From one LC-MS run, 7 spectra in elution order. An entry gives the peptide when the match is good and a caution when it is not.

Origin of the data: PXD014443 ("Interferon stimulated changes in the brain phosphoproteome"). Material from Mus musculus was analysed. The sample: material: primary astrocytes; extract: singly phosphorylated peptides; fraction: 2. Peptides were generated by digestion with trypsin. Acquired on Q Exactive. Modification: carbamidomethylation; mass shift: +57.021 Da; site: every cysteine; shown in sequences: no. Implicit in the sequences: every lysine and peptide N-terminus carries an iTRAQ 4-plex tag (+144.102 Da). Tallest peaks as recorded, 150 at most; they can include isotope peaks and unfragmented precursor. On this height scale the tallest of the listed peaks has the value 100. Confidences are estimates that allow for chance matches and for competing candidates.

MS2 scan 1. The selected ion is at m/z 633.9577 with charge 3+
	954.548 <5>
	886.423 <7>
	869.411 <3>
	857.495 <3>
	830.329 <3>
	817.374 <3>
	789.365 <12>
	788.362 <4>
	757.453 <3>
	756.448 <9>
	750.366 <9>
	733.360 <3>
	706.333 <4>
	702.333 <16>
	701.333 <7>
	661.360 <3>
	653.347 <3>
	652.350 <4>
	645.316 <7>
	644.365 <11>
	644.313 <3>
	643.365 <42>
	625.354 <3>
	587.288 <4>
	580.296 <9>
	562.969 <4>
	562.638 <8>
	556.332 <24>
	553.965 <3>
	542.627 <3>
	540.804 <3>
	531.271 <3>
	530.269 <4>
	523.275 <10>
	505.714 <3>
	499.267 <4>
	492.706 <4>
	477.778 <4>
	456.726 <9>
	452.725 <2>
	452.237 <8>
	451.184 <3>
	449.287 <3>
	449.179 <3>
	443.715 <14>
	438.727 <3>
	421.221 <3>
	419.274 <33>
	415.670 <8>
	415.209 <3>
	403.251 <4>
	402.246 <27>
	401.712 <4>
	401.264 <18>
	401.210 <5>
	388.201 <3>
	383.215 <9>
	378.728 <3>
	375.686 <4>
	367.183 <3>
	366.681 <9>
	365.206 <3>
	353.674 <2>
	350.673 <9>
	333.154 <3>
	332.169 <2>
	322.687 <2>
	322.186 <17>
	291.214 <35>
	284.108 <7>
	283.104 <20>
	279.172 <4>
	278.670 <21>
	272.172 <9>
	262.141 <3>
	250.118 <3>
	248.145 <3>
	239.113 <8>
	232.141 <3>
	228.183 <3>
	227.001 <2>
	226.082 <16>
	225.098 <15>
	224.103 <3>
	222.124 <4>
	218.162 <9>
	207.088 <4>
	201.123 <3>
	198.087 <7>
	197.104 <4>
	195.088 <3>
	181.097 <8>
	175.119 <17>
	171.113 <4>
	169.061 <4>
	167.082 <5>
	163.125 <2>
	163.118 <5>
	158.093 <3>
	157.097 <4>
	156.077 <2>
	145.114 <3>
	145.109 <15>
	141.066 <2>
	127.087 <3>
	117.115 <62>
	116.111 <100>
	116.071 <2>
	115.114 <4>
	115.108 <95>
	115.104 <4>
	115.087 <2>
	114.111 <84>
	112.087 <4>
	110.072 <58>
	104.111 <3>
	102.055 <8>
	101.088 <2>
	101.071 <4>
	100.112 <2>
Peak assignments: 101.071 immonium Q; 110.072 immonium H; 114.111 reporter; 115.104 reporter; 115.108 reporter; 115.114 reporter; 116.111 reporter; 117.115 reporter; 145.109 intact tag; 197.104 int SH-CO; 201.123 int IS; 207.088 int SH-H2O; 218.162 a1; 225.098 int SH; 262.141 b4-H3PO4^2+; 278.670 y3^2+; 279.172 y3^2+ iso1; 291.214 y1; 322.186 y4^2+; 322.687 y4^2+ iso1; 365.206 b2-H2O; 378.728 y5^2+; 383.215 b2; 401.264 y2-H2O; 402.246 y2-NH3; 403.251 y2-NH3 iso1; 419.274 y2; 452.237 b3-H3PO4; 477.778 y7^2+; 523.275 b4-H3PO4; 556.332 y3; 580.296 b5-H3PO4; 625.354 y4-H2O; 643.365 y4; 644.365 y4 iso1; 756.448 y5; 757.453 y5 iso1; 857.495 y6; 954.548 y7
Best match: THS[Phospho]AGTS[Phospho]PTISHQK, 0.75; else THS[Phospho]AGT[Phospho]SPTISHQK, 0.20
These differ only in where the modification sits.

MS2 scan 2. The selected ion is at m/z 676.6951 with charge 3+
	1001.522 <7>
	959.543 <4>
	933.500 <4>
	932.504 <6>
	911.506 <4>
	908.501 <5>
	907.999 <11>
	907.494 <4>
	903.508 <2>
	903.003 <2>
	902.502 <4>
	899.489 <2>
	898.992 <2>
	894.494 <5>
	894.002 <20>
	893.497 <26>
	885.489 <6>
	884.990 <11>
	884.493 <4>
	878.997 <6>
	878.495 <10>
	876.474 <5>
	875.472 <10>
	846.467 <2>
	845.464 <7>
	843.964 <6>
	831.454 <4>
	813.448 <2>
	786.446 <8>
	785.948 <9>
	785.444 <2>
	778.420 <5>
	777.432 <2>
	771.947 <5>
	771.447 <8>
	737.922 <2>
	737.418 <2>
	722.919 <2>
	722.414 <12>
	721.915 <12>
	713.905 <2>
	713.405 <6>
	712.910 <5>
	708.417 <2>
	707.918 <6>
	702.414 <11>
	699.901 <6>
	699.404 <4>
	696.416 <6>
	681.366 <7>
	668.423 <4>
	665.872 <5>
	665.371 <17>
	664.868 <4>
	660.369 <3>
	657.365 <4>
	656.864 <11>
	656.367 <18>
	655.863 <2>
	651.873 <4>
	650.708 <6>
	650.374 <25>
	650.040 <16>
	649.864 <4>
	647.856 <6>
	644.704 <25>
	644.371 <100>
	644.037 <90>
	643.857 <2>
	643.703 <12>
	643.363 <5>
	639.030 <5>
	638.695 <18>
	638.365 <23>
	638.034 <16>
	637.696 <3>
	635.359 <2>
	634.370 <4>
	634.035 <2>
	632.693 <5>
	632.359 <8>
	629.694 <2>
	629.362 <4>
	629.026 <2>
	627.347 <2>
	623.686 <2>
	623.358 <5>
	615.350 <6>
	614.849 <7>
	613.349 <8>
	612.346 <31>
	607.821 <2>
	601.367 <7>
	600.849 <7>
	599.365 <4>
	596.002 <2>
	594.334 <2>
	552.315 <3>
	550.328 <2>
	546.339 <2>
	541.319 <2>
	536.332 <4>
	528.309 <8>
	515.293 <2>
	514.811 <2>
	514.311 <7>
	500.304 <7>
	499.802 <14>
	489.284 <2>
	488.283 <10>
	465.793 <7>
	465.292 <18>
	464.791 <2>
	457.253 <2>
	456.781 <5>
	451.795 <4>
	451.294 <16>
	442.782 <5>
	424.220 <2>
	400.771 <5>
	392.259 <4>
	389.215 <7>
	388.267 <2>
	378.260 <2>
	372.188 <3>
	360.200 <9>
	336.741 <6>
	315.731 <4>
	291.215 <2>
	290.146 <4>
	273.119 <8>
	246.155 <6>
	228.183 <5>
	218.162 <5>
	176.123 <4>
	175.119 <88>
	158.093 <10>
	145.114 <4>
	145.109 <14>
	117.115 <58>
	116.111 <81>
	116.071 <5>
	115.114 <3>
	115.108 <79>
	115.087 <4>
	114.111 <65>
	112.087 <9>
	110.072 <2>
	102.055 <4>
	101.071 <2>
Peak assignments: 101.071 immonium Q; 102.055 immonium E; 112.087 immonium R-NH3; 114.111 reporter; 115.108 reporter; 115.114 reporter; 116.111 reporter; 117.115 reporter; 145.109 intact tag; 158.093 y1-NH3; 175.119 y1; 176.123 y1 iso1; 273.119 y2-NH3; 290.146 y2; 336.741 b3^2+; 372.188 y3-NH3; 389.215 y3; 392.259 b4-NH3^2+; 400.771 b4^2+; 456.781 b5-NH3^2+; 465.292 b5^2+; 465.793 b5^2+ iso1; 488.283 y4; 489.284 y4 iso1; 499.802 b6-H3PO4^2+; 500.304 b6-H3PO4^2+ iso1; 550.328 b7-H3PO4^2+; 601.367 y5; 614.849 b8-H3PO4^2+; 615.350 b8-H3PO4^2+ iso1; 644.037 precursor-H3PO4^3+; 644.371 precursor-H3PO4^3+ iso1; 644.704 precursor-H3PO4^3+ iso2; 665.371 b9-H3PO4^2+; 665.872 b9-H3PO4^2+ iso1; 702.414 y6; 721.915 b10-H3PO4^2+; 722.414 b10-H3PO4^2+ iso1; 722.919 b10-H3PO4^2+ iso2; 771.447 b11-H3PO4^2+; 771.947 b11-H3PO4^2+ iso1; 813.448 y7-H2O; 831.454 y7; 843.964 y13-H3PO4^2+; 878.495 b13-H3PO4^2+; 878.997 b13-H3PO4^2+ iso1; 932.504 y8; 933.500 y8 iso1; 1001.522 y9-H3PO4
Best match: VKRQES[Phospho]TETLVVDR, 0.99

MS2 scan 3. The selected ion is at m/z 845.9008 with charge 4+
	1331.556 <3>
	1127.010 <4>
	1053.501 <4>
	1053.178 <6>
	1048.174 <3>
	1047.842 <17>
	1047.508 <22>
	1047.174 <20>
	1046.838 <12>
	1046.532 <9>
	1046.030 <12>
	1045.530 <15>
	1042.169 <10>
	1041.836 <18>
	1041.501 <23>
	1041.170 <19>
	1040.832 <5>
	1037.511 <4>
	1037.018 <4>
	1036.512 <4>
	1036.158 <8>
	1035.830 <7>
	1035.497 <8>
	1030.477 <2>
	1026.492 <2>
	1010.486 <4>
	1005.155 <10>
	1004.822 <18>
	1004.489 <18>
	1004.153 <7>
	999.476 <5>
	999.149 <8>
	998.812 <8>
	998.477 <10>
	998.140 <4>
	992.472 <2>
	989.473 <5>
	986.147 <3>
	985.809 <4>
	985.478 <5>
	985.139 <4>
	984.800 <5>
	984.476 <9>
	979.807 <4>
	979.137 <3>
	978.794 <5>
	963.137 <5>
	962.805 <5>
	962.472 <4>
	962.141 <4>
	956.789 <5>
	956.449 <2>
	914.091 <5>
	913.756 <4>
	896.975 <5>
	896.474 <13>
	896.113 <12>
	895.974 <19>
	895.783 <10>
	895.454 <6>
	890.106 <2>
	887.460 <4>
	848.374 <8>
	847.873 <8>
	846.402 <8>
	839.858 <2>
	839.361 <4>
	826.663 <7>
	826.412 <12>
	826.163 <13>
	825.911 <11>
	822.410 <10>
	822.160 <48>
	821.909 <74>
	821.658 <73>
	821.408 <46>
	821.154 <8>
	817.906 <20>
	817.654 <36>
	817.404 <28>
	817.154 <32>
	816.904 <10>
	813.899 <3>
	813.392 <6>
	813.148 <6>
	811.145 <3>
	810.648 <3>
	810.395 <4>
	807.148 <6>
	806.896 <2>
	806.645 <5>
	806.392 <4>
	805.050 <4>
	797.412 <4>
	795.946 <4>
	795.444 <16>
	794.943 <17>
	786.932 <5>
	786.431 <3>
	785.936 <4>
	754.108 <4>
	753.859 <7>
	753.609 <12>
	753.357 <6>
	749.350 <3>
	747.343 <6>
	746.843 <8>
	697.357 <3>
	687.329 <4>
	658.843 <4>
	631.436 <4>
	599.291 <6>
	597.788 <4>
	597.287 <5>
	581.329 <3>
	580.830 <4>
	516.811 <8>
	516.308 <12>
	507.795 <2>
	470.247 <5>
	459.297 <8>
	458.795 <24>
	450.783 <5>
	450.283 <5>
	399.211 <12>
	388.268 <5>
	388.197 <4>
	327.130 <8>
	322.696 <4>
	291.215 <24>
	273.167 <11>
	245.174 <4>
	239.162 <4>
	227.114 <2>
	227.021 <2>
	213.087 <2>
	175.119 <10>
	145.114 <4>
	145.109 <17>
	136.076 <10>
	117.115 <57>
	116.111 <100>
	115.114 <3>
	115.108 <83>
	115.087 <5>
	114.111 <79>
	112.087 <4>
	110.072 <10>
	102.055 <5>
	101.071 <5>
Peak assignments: 101.071 immonium Q; 102.055 immonium E; 112.087 immonium R-NH3; 114.111 reporter; 115.108 reporter; 115.114 reporter; 116.111 reporter; 117.115 reporter; 136.076 immonium Y; 145.109 intact tag; 245.174 a1; 273.167 b1; 291.215 y1; 399.211 b3-H3PO4; 450.283 y6-NH3^2+; 450.783 y6-NH3^2+ iso1; 458.795 y6^2+; 459.297 y6^2+ iso1; 470.247 b4-H3PO4; 507.795 y7-NH3^2+; 516.308 y7^2+; 516.811 y7^2+ iso1; 580.830 y8^2+; 581.329 y8^2+ iso1; 597.287 b10-H3PO4^2+; 597.788 b10-H3PO4^2+ iso1; 599.291 b5-H3PO4; 631.436 y4; 697.357 y17^3+; 746.843 b13-H3PO4^2+; 747.343 b13-H3PO4^2+ iso1; 785.936 y12-H2O^2+; 786.431 y12-H2O^2+ iso1; 786.932 y12-H2O^2+ iso2; 794.943 y12^2+; 795.444 y12^2+ iso1; 795.946 y12^2+ iso2; 821.408 precursor-H3PO4^4+; 821.658 precursor-H3PO4^4+ iso1; 821.909 precursor-H3PO4^4+ iso2; 822.160 precursor-H3PO4^4+ iso3; 847.873 b15-H3PO4^2+; 848.374 b15-H3PO4^2+ iso1; 887.460 y14-NH3^2+; 895.454 y22^3+; 895.783 y22^3+ iso1; 895.974 y14^2+; 896.113 y22^3+ iso2; 896.474 y14^2+ iso1; 896.975 y14^2+ iso2; 962.141 y24^3+; 962.472 y24^3+ iso1; 962.805 y24^3+ iso2; 963.137 y24^3+ iso3; 1045.530 y17^2+; 1046.030 y17^2+ iso1; 1046.532 y17^2+ iso2
Best match: QGS[Phospho]AESYTSRPSDSDVSLEEDREALRK, 0.98

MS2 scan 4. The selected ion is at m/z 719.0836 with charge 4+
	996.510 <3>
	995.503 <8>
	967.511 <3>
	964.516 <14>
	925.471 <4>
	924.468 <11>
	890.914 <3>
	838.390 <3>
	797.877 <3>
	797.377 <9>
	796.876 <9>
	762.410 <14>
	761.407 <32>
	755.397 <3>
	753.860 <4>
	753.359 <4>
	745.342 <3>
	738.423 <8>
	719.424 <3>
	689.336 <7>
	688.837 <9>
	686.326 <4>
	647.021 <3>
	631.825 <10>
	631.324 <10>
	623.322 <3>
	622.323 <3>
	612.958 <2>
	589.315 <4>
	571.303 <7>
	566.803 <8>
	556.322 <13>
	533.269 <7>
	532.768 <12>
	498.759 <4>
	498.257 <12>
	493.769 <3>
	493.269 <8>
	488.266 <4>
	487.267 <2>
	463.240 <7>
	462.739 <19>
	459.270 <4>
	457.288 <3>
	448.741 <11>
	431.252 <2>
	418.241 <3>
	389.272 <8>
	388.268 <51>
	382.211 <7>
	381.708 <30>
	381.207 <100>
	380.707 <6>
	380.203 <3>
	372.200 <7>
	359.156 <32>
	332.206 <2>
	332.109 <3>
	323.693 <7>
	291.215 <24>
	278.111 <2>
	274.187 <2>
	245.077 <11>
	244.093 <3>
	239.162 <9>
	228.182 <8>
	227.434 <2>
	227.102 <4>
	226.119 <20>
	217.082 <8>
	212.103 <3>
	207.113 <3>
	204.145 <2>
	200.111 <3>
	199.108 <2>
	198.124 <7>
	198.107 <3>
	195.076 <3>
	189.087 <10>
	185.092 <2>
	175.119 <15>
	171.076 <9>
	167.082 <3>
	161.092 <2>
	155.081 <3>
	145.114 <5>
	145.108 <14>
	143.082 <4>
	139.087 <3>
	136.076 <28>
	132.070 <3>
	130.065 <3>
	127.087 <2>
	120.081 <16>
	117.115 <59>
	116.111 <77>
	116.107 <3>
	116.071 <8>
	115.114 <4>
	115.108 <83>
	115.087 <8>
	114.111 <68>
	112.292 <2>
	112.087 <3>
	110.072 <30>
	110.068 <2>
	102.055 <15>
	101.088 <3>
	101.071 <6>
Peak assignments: 102.055 immonium E; 112.087 immonium R-NH3; 114.111 reporter; 115.108 reporter; 115.114 reporter; 116.107 reporter; 116.111 reporter; 117.115 reporter; 120.081 immonium F; 136.076 immonium Y; 145.108 intact tag; 161.092 int ST-CO; 171.076 int ST-H2O; 189.087 int ST; 199.108 int PT; 217.082 int TD; 245.077 int ED; 274.187 y1-NH3; 291.215 y1; 323.693 b4^2+; 332.109 int SED; 372.200 b5-H2O^2+; 381.207 b5^2+; 381.708 b5^2+ iso1; 382.211 b5^2+ iso2; 388.268 y2; 389.272 y2 iso1; 431.252 b2-NH3; 457.288 y3-H3PO4; 462.739 b6^2+; 463.240 b6^2+ iso1; 493.269 y8-H3PO4^2+; 493.769 y8-H3PO4^2+ iso1; 498.257 b7^2+; 498.759 b7^2+ iso1; 532.768 b8-H2O^2+; 533.269 b8-H2O^2+ iso1; 566.803 y9-H3PO4^2+; 631.324 y10-H3PO4^2+; 631.825 y10-H3PO4^2+ iso1; 688.837 y11-H3PO4^2+; 689.336 y11-H3PO4^2+ iso1; 753.359 y12-H3PO4^2+; 753.860 y12-H3PO4^2+ iso1; 761.407 b5; 762.410 b5 iso1; 796.876 y13-H3PO4^2+; 797.377 y13-H3PO4^2+ iso1; 797.877 y13-H3PO4^2+ iso2; 890.914 y15-H3PO4^2+; 924.468 b6; 925.471 b6 iso1; 967.511 a7; 995.503 b7; 996.510 b7 iso1
Best match: RFPTDYASTSEDEFGSNRNS[Phospho]PK, 0.85; else RFPTDYASTSEDEFGS[Phospho]NRNSPK, 0.15
These differ only in where the modification sits.

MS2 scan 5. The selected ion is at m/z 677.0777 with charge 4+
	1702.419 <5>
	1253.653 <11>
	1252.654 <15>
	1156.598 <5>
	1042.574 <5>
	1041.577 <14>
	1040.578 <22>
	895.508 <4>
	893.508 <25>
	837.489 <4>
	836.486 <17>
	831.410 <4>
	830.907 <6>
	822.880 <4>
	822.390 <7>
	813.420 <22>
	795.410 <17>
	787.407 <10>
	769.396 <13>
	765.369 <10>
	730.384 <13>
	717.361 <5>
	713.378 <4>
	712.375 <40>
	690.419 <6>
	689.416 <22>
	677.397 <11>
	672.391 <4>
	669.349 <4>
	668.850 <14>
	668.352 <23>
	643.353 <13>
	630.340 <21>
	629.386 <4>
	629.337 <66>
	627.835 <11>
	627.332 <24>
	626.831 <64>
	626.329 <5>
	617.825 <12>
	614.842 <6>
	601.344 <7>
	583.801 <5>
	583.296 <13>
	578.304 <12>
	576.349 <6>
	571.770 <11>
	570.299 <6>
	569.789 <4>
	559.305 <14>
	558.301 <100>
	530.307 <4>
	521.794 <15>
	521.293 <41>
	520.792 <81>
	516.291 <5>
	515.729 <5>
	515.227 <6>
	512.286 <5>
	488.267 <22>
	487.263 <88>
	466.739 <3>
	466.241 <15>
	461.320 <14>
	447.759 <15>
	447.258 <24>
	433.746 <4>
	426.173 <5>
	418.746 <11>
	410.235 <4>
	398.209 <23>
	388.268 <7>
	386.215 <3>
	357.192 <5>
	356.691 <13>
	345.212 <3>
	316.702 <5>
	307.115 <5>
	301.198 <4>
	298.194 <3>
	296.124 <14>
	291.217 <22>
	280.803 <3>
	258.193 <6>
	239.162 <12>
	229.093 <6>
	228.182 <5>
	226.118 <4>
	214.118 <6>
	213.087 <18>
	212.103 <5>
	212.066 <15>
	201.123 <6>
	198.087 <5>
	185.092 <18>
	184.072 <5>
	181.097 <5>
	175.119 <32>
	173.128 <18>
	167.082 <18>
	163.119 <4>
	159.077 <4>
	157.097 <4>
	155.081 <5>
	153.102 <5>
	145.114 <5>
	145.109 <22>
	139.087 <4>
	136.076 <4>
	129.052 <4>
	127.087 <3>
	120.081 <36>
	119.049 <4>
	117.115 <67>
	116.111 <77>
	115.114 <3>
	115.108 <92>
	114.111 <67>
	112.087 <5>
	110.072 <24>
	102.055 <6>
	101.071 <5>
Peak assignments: 101.071 immonium Q; 112.087 immonium R-NH3; 114.111 reporter; 115.108 reporter; 115.114 reporter; 116.111 reporter; 117.115 reporter; 120.081 immonium F; 145.109 intact tag; 173.128 int TV-CO; 175.119 y1; 185.092 int PD-CO; 201.123 int TV; 213.087 int PD; 214.118 int VN; 229.093 int NN; 258.193 b1; 316.702 y4^2+; 345.212 y5^2+; 410.235 y6-NH3^2+; 418.746 y6^2+; 447.258 y7^2+; 447.759 y7^2+ iso1; 487.263 b4; 488.267 b4 iso1; 520.792 y8^2+; 521.293 y8^2+ iso1; 521.794 y8^2+ iso2; 530.307 a5; 558.301 b5; 559.305 b5 iso1; 569.789 y9-NH3^2+; 578.304 y9^2+; 601.344 a6; 617.825 y10-H2O^2+; 626.831 y10^2+; 627.332 y10^2+ iso1; 627.835 y10^2+ iso2; 629.337 b6; 630.340 b6 iso1; 668.352 y11-H3PO4^2+; 668.850 y11-H3PO4^2+ iso1; 669.349 y11-H3PO4^2+ iso2; 672.391 y5-NH3; 689.416 y5; 690.419 y5 iso1; 712.375 b7-H2O; 713.378 b7-H2O iso1; 730.384 b7; 813.420 b8-H2O; 836.486 y6; 837.489 y6 iso1; 893.508 y7; 1040.578 y8; 1041.577 y8 iso1; 1042.574 y8 iso2; 1252.654 y10; 1253.653 y10 iso1
Best match: IGGDAATTVNNNT[Phospho]PDFGFGGQKR, 0.98

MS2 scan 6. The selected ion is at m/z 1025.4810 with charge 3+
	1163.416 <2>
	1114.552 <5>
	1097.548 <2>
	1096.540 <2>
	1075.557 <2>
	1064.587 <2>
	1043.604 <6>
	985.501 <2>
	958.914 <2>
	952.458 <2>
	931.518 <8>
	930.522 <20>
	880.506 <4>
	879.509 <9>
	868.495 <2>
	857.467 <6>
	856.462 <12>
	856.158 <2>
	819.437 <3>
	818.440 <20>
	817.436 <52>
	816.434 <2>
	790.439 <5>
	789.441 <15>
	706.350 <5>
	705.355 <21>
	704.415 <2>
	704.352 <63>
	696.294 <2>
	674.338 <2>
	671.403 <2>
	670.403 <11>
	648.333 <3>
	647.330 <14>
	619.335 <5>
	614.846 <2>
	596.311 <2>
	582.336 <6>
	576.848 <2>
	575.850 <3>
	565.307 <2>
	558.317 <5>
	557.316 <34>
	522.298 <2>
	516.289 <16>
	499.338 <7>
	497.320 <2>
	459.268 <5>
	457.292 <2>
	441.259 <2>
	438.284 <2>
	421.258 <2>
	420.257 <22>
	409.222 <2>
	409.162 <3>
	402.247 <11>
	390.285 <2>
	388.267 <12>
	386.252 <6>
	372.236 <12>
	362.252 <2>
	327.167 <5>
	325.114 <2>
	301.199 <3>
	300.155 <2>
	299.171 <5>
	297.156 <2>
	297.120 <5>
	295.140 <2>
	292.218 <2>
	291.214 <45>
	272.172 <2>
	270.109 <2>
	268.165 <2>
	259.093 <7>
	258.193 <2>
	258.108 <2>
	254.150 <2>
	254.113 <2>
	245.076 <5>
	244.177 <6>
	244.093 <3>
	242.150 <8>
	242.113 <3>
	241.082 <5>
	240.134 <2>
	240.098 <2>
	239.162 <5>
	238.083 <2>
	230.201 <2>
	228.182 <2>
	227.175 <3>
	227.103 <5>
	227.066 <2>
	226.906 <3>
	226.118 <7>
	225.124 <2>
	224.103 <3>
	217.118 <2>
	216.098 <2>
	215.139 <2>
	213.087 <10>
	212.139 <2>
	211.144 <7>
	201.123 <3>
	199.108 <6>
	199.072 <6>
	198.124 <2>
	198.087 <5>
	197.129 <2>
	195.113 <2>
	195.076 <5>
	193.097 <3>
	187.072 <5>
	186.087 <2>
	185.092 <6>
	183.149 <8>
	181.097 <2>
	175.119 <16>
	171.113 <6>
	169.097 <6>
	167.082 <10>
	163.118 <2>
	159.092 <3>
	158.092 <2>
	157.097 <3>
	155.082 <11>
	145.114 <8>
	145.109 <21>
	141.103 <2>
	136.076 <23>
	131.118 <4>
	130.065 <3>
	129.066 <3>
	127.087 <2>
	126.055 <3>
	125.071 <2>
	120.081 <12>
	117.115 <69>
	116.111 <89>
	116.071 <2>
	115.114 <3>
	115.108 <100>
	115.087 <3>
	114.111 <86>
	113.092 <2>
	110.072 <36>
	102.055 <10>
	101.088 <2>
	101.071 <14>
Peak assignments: 101.071 immonium Q; 102.055 immonium E; 110.072 immonium H; 114.111 reporter; 115.108 reporter; 115.114 reporter; 116.111 reporter; 117.115 reporter; 136.076 immonium Y; 145.109 intact tag; 158.092 int QG-CO; 171.113 int GL; 186.087 int QG; 187.072 int EG; 198.087 int QS-H2O; 216.098 int QS; 227.175 int LI; 241.082 int EE-H2O; 242.150 int LQ; 244.177 b1; 259.093 int EE; 291.214 y1; 292.218 y1 iso1; 299.171 int LQG; 300.155 int GEI; 372.236 b2; 402.247 y2-H2O; 420.257 y2; 421.258 y2 iso1; 441.259 b3-H2O; 459.268 b3; 516.289 b4; 557.316 y3; 558.317 y3 iso1; 619.335 a5; 647.330 b5; 648.333 b5 iso1; 670.403 y4; 671.403 y4 iso1; 704.352 b6; 705.355 b6 iso1; 789.441 a7; 790.439 a7 iso1; 817.436 b7; 818.440 b7 iso1; 819.437 b7 iso2; 856.462 y6; 857.467 y6 iso1; 930.522 b8; 931.518 b8 iso1; 985.501 y7; 1043.604 b9; 1096.540 y8-H2O; 1097.548 y8-H2O iso1; 1114.552 y8
Best match: VQSGMGLILQGYES[Phospho]GSEEEGEIHEK, 0.45; else VQSGMGLILQGYESGS[Phospho]EEEGEIHEK, 0.35; else VQSGMGLILQGY[Phospho]ESGSEEEGEIHEK, 0.20
These differ only in where the modification sits.

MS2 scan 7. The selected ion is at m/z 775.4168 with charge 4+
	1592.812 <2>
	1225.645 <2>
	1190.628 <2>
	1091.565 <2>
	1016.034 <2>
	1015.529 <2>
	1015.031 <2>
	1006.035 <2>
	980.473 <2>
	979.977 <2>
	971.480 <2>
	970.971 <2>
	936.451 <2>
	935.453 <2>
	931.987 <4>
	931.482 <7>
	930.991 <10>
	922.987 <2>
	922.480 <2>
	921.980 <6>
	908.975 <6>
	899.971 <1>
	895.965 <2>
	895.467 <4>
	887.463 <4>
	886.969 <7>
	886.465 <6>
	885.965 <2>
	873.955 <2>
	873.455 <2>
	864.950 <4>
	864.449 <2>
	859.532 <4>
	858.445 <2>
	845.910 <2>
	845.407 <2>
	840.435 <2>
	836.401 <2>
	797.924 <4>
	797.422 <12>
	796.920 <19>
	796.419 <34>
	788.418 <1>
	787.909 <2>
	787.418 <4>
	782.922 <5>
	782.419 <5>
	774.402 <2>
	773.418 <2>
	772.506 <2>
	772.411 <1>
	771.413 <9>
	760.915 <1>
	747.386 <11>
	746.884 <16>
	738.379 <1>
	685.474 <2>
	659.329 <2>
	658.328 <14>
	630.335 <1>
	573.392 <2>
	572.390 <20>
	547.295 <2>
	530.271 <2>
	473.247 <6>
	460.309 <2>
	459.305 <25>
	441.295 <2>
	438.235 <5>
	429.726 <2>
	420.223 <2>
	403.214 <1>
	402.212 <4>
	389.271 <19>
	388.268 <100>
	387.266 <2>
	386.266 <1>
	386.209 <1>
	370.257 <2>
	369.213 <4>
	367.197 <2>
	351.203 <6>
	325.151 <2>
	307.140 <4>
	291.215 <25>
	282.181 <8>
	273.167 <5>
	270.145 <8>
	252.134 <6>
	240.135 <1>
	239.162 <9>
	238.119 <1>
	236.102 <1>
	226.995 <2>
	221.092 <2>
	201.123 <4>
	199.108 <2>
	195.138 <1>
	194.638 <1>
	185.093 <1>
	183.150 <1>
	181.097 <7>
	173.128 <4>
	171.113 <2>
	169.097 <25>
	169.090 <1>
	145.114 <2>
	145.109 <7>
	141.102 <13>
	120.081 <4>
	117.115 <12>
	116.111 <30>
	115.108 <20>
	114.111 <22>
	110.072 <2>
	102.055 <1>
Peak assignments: 102.055 immonium E; 114.111 reporter; 115.108 reporter; 116.111 reporter; 117.115 reporter; 141.102 int AP-CO; 145.109 intact tag; 169.097 int AP; 171.113 int PT-CO; 173.128 int IS-CO; 181.097 int PT-H2O; 185.093 int SP; 194.638 y2^2+; 199.108 int PT; 201.123 int IS; 240.135 int APA; 252.134 int PTA-H2O; 270.145 int PTA; 273.167 b1; 282.181 int PAL; 291.215 y1; 367.197 int PTAP; 369.213 int VPTA; 370.257 y2-H2O; 388.268 y2; 389.271 y2 iso1; 402.212 b2; 403.214 b2 iso1; 438.235 int PTAPA; 441.295 y3-H2O; 459.305 y3; 460.309 y3 iso1; 473.247 b3; 530.271 b4; 572.390 y4; 573.392 y4 iso1; 630.335 a5; 658.328 b5; 659.329 b5 iso1; 685.474 y5; 746.884 b13-H3PO4^2+; 747.386 b13-H3PO4^2+ iso1; 771.413 b6; 772.411 b6 iso1; 772.506 y6; 796.419 b14-H3PO4^2+; 796.920 b14-H3PO4^2+ iso1; 797.422 b14-H3PO4^2+ iso2; 797.924 b14-H3PO4^2+ iso3; 836.401 b14-H2O^2+; 840.435 b7-H2O; 845.407 b14^2+; 845.910 b14^2+ iso1; 858.445 b7; 859.532 y7; 895.467 b16-H3PO4^2+; 895.965 b16-H3PO4^2+ iso1; 930.991 b17-H3PO4^2+; 935.453 b16-H2O^2+; 970.971 b17-H2O^2+; 971.480 b17-H2O^2+ iso1; 979.977 b17^2+; 980.473 b17^2+ iso1; 1015.031 b19-H3PO4^2+; 1015.529 b19-H3PO4^2+ iso1; 1016.034 b19-H3PO4^2+ iso2; 1225.645 b10
Best match: QEAGQISPNRPTS[Phospho]VPTAPALSSIIAPK, 0.60; else QEAGQISPNRPT[Phospho]SVPTAPALSSIIAPK, 0.35
These differ only in where the modification sits.